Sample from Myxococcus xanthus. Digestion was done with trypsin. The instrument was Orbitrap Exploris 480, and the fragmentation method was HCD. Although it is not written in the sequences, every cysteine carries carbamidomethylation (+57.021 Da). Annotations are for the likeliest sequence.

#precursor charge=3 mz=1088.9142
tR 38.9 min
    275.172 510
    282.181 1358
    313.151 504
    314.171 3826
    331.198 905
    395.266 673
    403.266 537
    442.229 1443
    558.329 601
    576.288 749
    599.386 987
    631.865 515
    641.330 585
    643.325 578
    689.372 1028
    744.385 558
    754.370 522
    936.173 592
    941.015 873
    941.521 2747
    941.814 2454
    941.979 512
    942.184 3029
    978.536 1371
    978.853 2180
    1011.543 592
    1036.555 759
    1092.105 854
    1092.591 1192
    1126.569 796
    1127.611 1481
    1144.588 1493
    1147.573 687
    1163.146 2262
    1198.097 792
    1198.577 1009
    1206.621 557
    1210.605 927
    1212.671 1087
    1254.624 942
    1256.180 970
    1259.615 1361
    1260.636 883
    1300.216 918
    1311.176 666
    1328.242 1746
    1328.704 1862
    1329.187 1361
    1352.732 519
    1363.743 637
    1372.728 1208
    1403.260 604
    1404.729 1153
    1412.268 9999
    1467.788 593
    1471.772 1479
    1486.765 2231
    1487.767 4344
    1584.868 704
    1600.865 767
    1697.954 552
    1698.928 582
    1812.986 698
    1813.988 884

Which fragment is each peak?
275.172 y3, 403.266 y4, 599.386 y6, 1144.588 y11, 1259.615 y12, 1372.728 y13, 1471.772 y14, 1584.868 y15, 1697.954 y16, 1812.986 y17, 1092.105 y21²⁺, 1127.611 y22²⁺, 1163.146 y23²⁺, 1212.671 y24²⁺, 1256.180 y25²⁺, 1363.743 y28²⁺, 1412.268 y29²⁺, 314.171 b3, 442.229 b4, 754.370 b8, 1126.569 y11-H2O, 1403.260 y29-H2O²⁺, 1467.788 y30-NH3²⁺, 1486.765 b30-H2O²⁺, 313.151 internal PAGS, 1813.988 y17 13C

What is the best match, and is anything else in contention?
1) DVVQPAGSSVAAGTLVDLIVLDSDTNQPVKGAK (confident, 99%)

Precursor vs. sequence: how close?
Error -1.3 ppm vs. calculated m/z 1088.9156.

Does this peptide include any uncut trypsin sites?
The number of missed sites is 1: after K30.

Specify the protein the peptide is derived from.
Lipoprotein (MXAN_6884, Q1CX74), residues 51 to 83.

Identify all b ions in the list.
b3, b4 and b8.